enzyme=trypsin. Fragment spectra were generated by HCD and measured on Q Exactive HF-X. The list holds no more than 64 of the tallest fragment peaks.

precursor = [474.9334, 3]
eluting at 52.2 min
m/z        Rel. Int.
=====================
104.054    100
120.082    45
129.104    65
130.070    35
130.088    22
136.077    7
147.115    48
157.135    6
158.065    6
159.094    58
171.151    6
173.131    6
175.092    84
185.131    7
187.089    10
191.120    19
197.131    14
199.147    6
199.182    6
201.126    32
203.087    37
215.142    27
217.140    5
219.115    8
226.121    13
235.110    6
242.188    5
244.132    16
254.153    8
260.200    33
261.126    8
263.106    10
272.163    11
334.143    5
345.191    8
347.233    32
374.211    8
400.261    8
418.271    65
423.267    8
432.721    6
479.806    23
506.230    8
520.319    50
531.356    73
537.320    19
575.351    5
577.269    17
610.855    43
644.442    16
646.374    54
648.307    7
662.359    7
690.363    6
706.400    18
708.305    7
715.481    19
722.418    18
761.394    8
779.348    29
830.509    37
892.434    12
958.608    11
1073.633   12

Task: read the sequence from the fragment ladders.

The precursor m/z of 474.9334 at charge 3+ translates to a neutral mass of 1421.778 Da.

y series, C-terminal end first, starting from the mass of water plus a proton (19.018):
y1 147.115: +128.097 = K
y2 260.200: +113.085 = L/I
y3 347.233: +87.033 = S
y4 418.271: +71.038 = A
y5 531.356: +113.085 = L/I
y6 644.442: +113.086 = L/I
y7 715.481: +71.039 = A
y8 830.509: +115.028 = D
y9 958.608: +128.099 = K
y10 1073.633: +115.025 = D
From: last y ion; to: whole peptide (MH+); difference: 349.15 = a gap, perhaps W + Y

b-ion series, N-terminus onward, starting at 1.007 (a proton):
b2 203.087: +202.080 = a gap, perhaps A + M, or C + V, or T + T
b? 708.305: +505.218 = a gap that this step does not resolve
b? 779.348: +71.043 = A
b? 892.434: +113.086 = L/I

Between the cleavages of b 203.087 and y 1073.633, by the precursor mass: 147.07 = F

Combined: [gap 202.080]FDKDALLASLK. These steps give only the mass of each gap. L stands for leucine or isoleucine, which have the same mass.

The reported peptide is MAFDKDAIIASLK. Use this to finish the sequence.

The gap of 202.080 is MA, calculated 202.078.
Peptide mass: 1421.759 Da (calculated).

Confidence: confident, 99%
Fragment ions: 147.12 (y1); 260.20 (y2); 347.23 (y3); 418.27 (y4); 531.36 (y5); 644.44 (y6); 715.48 (y7); 830.51 (y8); 958.61 (y9); 479.81 (y9++); 1073.63 (y10); 537.32 (y10++); 610.86 (y11++); 646.37 (y12++); 203.09 (b2); 708.31 (b6); 779.35 (b7); 892.43 (b8); 129.10 (y1-H2O); 130.09 (y1-NH3); 242.19 (y2-H2O); 400.26 (y4-H2O); 201.13 (y4-NH3++); 175.09 (a2); 157.14 (internal AI-CO); 185.13 (internal AI); 191.12 (internal AF-CO); 219.12 (internal AF); 235.11 (internal FD-CO); 244.13 (internal DK); 254.15 (internal IAS-H2O); 263.11 (internal FD); 272.16 (internal IAS); 334.14 (internal AFD); 506.23 (internal FDKD); 104.05 (imm M); 120.08 (imm F)